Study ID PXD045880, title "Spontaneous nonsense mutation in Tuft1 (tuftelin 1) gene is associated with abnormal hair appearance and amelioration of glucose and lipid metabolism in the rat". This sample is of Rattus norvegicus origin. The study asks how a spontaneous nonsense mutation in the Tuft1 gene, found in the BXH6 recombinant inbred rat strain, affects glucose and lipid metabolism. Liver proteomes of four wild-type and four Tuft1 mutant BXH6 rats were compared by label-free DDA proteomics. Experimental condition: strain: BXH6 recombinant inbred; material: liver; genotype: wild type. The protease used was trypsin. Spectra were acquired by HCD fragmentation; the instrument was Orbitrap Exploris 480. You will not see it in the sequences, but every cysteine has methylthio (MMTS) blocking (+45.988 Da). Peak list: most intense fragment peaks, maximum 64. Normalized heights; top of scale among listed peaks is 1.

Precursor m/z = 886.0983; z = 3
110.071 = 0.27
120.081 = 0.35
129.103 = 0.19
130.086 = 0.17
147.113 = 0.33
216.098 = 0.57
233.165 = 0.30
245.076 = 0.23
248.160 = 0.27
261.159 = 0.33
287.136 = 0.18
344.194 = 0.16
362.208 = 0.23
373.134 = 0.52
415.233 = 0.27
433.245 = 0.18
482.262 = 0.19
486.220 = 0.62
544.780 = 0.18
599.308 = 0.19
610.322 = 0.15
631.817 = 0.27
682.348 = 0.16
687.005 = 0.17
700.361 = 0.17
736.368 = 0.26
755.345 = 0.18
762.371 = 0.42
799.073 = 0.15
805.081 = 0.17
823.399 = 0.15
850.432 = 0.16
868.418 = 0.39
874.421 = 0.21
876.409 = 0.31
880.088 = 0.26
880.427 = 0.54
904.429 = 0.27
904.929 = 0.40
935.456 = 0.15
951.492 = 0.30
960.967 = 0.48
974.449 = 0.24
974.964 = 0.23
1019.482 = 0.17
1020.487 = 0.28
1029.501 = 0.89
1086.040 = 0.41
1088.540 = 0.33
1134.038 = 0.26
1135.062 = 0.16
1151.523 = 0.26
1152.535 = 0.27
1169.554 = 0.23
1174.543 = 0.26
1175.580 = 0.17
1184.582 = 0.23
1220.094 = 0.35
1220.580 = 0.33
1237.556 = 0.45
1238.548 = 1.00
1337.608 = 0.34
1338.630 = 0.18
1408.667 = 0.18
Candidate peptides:
1) DEQLLHLSSELESSHNQVQSFTK: almost certain
Modifications: none
Formula: C113H178N32O42
Monoisotopic mass: 2655.2776 Da
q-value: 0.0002
Precursor neutral mass: 2655.273 Da
Order not shown by the fragments: D1-E2, S8-E10, L11-E12, N16-Q17, S20-F21
Annotated peaks: 147.113 is y1 | 248.160 is y2 | 482.262 is y4 | 610.322 is y5 | 951.492 is y8 | 1088.540 is y9 | 544.780 is y9++ | 1175.580 is y10 | 631.817 is y11++ | 904.429 is y16++ | 960.967 is y17++ | 1029.501 is y18++ | 1086.040 is y19++ | 245.076 is b2 | 373.134 is b3 | 486.220 is b4 | 599.308 is b5 | 736.368 is b6 | 1152.535 is b10 | 974.449 is b17++ | 129.103 is y1-H2O | 130.086 is y1-NH3 | 1020.487 is y18-H2O++ | 880.088 is precursor-H2O+++ | 880.427 is precursor-NH3+++ | 216.098 is int(QS) | 110.071 is imm(H) | 120.081 is imm(F) | 904.929 is y16++ M+1